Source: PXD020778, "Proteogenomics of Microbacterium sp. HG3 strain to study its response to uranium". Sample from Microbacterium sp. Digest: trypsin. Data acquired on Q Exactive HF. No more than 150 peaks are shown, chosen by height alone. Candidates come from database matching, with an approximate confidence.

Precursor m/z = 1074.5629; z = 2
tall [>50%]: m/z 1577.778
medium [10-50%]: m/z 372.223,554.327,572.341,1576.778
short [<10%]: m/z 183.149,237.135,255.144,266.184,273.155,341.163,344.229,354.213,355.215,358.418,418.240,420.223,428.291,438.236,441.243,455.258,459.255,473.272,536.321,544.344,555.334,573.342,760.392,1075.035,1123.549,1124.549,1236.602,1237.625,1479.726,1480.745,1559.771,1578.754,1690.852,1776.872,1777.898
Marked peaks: 418.240: y4 | 760.392: y7 | 1123.549: y10 | 1236.602: y11 | 1479.726: y13 | 1576.778: y14 | 1776.872: y16 | 273.155: b3 | 372.223: b4 | 459.255: b5 | 572.341: b6 | 1559.771: y14-NH3 | 255.144: b3-H2O | 354.213: b4-H2O | 441.243: b5-H2O | 554.327: b6-H2O | 344.229: a4 | 544.344: a6 | 341.163: internal PGW | 355.215: b4-H2O isotope | 555.334: b6-H2O isotope | 573.342: b6 isotope | 1124.549: y10 isotope
Interpretation: GSKVSIPGWISFEQVDTAAR, probability 0.90
PTMs: none
Precursor error: +4.7 ppm
Matched intensity: 49%
Backbone bonds with an ion: 9 of 19
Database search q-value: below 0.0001
Order not fixed by the main ion series: G1-K3, G8-W9, S11-E13, Q14-D16, T17-R20